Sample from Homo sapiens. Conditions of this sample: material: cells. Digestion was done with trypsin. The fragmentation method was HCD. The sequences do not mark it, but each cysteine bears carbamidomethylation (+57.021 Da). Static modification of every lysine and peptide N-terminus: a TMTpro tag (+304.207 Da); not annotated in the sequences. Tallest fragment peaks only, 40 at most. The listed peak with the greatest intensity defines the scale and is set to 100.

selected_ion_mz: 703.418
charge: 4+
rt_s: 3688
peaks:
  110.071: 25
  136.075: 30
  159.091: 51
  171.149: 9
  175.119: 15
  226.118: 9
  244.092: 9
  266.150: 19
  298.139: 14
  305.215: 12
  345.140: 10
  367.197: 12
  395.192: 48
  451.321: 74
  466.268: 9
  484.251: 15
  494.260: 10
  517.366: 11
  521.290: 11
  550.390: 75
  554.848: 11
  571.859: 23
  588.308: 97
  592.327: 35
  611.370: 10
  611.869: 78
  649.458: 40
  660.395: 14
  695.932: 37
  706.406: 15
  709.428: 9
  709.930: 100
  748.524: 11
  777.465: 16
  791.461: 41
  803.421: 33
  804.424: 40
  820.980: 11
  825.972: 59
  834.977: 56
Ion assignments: 709.930 (b8++), 611.869 (b6++), 550.390 (y2), 451.321 (y1), 825.972 (b10-H2O++), 834.977 (b10++), 395.192 (internal PPAE), 791.461 (b9++), 649.458 (y3), 136.075 (Imm-Y), 571.859 (y8++), 266.150 (internal PPA), 298.139 (internal PAE), 660.395 (b7++), 305.215 (whole tag), 748.524 (y4), 554.848 (b4++), 494.260 (internal PPAEV), 244.092 (internal EGG)
Best candidate: KLEEGGPVYSPPAEVVVK
Confidence in the match: 99%
Mods: only the fixed ones; Molecular formula: C111[13C]21H215N23[15N]6O36; Calculated monoisotopic mass: 2809.6411 Da; Matched intensity: 60%; Bond coverage: 10 of 17; Source protein: Mitochondrial proton/calcium exchanger protein (LETM1, O95202); Location: 133-150; Stretches of unproven order: K1-E4, P11-E14